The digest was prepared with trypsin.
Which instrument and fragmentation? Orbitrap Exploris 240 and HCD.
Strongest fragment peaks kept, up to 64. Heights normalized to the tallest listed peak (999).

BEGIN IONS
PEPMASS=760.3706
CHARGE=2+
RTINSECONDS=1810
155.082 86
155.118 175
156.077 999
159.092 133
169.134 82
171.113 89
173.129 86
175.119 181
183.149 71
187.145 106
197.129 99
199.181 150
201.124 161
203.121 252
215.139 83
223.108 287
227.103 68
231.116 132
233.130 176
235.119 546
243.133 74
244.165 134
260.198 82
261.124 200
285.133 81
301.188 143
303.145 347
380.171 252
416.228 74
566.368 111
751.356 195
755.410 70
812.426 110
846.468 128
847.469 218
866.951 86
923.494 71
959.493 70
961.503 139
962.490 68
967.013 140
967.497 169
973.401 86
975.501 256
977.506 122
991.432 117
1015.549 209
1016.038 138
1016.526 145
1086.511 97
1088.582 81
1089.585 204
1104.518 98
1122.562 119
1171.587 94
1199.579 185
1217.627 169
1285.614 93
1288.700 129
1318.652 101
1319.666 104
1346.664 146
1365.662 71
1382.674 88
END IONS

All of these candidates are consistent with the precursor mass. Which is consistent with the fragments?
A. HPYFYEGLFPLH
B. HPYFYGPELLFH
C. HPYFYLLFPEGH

Select B (HPYFYGPELLFH).

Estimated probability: 0.99
Fragment annotation:
  156.08 y1
  235.12 b2
  285.13 y2-H2O
  303.15 y2
  380.17 b3-H2O
  416.23 y3
  751.36 parent-H2O++
  755.41 y6
  812.43 y7
  975.50 y8
  991.43 b8
  1086.51 b9-H2O
  1104.52 b9
  1122.56 y9
  1199.58 b10-H2O
  1285.61 y10
  1346.66 b11-H2O
  1382.67 y11